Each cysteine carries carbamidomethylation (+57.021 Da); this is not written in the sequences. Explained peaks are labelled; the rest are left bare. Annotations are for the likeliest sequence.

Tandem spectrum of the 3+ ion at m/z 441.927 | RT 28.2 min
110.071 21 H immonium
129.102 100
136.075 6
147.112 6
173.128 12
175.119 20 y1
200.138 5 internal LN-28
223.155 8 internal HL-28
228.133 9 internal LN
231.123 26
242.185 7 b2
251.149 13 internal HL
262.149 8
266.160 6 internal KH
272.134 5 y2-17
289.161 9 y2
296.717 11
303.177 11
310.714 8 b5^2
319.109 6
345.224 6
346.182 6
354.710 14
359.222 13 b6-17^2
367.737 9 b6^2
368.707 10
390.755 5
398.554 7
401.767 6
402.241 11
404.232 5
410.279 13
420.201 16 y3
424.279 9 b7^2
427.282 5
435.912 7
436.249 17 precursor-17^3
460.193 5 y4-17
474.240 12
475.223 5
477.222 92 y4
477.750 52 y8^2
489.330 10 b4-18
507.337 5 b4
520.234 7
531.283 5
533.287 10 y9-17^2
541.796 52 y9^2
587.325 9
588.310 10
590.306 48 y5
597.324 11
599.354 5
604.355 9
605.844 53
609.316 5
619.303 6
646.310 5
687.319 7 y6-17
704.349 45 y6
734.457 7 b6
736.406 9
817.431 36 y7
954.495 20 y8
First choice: KLKHLNLGMNR
Certainty: very strong, 99%
Mods: none; Monoisotopic mass: 1322.7605 Da; Cleavages seen: 9 of 10; Protein's organism: Homo sapiens; Neutral mass: 1322.759 Da; Order taken from the database: K1-L2

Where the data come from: The sample was taken from Homo sapiens. These are HCD spectra.